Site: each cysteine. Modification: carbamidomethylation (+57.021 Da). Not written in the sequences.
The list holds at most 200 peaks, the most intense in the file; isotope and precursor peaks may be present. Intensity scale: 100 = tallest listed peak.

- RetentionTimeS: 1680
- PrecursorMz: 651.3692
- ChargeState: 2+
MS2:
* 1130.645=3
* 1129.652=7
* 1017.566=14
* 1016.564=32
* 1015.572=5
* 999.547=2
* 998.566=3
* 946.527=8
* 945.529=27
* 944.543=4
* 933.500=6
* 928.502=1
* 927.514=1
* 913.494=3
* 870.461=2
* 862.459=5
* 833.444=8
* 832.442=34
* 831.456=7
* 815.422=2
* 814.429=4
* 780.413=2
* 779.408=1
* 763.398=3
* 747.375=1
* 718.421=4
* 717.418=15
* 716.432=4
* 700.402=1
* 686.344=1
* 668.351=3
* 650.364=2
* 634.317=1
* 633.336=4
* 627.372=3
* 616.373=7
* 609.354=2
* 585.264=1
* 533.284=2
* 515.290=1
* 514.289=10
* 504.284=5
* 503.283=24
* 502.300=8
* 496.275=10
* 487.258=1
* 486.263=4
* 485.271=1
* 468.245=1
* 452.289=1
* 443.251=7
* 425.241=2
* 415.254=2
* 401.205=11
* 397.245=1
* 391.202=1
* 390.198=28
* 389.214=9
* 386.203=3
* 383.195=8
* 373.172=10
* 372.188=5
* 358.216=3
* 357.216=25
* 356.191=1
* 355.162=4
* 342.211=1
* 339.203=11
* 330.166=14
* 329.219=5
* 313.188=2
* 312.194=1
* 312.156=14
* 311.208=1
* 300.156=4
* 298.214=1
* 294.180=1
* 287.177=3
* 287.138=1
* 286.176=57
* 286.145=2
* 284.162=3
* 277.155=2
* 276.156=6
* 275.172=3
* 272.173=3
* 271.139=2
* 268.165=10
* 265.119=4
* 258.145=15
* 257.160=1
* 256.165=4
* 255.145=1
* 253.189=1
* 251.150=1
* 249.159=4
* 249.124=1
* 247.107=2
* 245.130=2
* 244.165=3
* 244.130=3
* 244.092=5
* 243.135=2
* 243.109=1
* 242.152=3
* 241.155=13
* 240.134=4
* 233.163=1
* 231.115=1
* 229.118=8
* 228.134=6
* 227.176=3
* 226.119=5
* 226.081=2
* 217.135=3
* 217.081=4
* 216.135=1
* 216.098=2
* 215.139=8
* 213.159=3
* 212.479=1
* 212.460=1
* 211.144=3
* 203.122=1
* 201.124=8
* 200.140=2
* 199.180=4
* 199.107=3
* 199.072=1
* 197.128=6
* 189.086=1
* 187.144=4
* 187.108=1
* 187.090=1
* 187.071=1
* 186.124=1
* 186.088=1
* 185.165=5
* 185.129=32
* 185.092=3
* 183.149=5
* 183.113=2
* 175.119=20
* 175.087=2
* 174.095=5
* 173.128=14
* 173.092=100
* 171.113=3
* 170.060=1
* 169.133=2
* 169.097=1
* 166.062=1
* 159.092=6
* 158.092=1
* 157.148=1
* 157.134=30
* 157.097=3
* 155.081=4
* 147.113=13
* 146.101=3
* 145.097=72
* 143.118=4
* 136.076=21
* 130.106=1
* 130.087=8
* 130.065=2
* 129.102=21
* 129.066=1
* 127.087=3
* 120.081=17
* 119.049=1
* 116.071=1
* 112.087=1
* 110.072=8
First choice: TAIAIDTILNQ[+0.9840]K
Match probability: 90%
Runners-up: TAIAIDTILN[+0.9840]QK 10%
Formula: C57H100N14O20
Theoretical neutral mass: 1300.7238 Da
Cleavages seen: 10 of 11
Observed mass: 1300.724 Da
Residues the ladder does not order: T1-A2
Peaks accounted for (best match): 147.113 y1+ | 276.156 y2+ | 390.198 y3+ | 503.283 y4+ | 616.373 y5+ | 717.418 y6+ | 832.442 y7+ | 945.529 y8+ | 1016.564 y9+ | 1129.652 y10+ | 173.092 b2+ | 286.176 b3+ | 357.216 b4+ | 129.102 y1-H2O+ | 130.087 y1-NH3+ | 258.145 y2-H2O+ | 372.188 y3-H2O+ | 373.172 y3-NH3+ | 485.271 y4-H2O+ | 486.263 y4-NH3+ | 814.429 y7-H2O+ | 815.422 y7-NH3+ | 927.514 y8-H2O+ | 928.502 y8-NH3+ | 998.566 y9-H2O+ | 999.547 y9-NH3+ | 155.081 b2-H2O+ | 268.165 b3-H2O+ | 339.203 b4-H2O+ | 452.289 b5-H2O+ | 145.097 a2+ | 329.219 a4+ | 157.134 AI-CO internal | 185.129 AI internal | 187.144 TI-CO internal | 189.086 DT-CO internal | 197.128 TI-H2O internal | 199.072 DT-H2O internal | 199.180 IL-CO internal | 200.140 LN-CO internal | 201.124 ID-CO internal | 215.139 TI internal | 216.098 NQ[+0.9840]-CO internal | 217.081 DT internal | 227.176 IL internal | 228.134 LN internal | 229.118 ID internal | 244.092 NQ[+0.9840] internal | 256.165 AIA internal | 298.214 IAI internal | 300.156 AID internal | 312.156 IDT-H2O internal | 330.166 IDT internal | 401.205 AIDT internal | 443.251 IDTI internal | 130.106 y1-H2O+ iso1 | 146.101 a2+ iso1 | 174.095 b2+ iso1 | 287.177 b3+ iso1 | 358.216 b4+ iso1 | 391.202 y3+ iso1 | 504.284 y4+ iso1 | 718.421 y6+ iso1 | 833.444 y7+ iso1 | 946.527 y8+ iso1 | 1017.566 y9+ iso1 | 1130.645 y10+ iso1

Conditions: The protein sample was treated with trypsin for digestion. Spectrometer: Q Exactive.